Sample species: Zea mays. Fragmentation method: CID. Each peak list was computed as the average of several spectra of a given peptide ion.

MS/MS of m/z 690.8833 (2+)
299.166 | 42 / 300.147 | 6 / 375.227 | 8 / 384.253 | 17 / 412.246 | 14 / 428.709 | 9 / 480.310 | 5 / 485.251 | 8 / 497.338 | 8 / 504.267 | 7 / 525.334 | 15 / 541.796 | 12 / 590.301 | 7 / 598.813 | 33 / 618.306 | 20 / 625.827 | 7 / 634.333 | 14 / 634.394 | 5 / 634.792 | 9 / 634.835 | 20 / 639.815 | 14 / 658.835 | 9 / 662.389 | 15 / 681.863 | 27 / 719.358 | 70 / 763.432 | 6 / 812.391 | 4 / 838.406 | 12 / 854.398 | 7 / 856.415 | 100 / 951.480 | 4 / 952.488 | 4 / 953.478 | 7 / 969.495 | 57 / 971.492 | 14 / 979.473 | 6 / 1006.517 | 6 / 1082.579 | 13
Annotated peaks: 299.17 is b3 | 375.23 is y3 | 384.25 is a4 | 412.25 is b4 | 428.71 is y7++ | 485.25 is y8++ | 497.34 is a5 | 504.27 is y4 | 525.33 is b5 | 541.80 is y9++ | 590.30 is y10-NH3++ | 598.81 is y10++ | 618.31 is y5 | 625.83 is y11-NH3++ | 634.33 is y11++ | 634.39 is a6 | 634.84 is y11++ iso1 | 662.39 is b6 | 681.86 is prec-H2O++ | 719.36 is y6 | 763.43 is b7 | 838.41 is y7-H2O | 856.42 is y7 | 951.48 is y8-H2O | 952.49 is y8-H2O iso1 | 969.50 is y8 | 1006.52 is b9 | 1082.58 is y9
Shortlist:
- LANILHTNELSR (confidence 99%)
PTMs: none | Calculated mass: 1379.7521 Da | Intensity explained: 87%